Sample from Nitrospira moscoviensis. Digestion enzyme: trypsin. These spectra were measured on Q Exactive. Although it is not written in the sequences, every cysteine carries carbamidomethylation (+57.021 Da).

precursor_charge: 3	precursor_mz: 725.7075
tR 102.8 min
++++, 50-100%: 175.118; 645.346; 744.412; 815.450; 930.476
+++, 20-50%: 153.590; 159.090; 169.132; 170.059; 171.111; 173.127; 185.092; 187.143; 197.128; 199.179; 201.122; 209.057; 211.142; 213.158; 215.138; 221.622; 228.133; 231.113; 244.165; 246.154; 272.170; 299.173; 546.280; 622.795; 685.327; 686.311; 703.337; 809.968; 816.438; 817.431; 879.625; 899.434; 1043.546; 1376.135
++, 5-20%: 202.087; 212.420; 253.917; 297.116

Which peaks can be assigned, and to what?
mz,ion
930.476,y8
645.346,y5
175.118,y1
744.412,y6
815.450,y7
685.327,b6-H2O
686.311,b6-NH3
703.337,b6
215.138,int IT
228.133,int NI
187.143,int IT-CO
159.090,Imm-W
546.280,y4
1043.546,y9
197.128,int IT-H2O
299.173,int ANI
171.111,int AV
246.154,y2

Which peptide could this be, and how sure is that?
QFEANIITTNLDAVVNWAR
Certainty: 99%
Could also be: none

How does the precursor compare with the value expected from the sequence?
Theoretical m/z = 725.7113, thus error = -5.2 ppm.

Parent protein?
NADH-quinone oxidoreductase subunit B (nuoB, A0A0K2G7Q1), residues 7 to 25.

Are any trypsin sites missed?
The peptide contains none.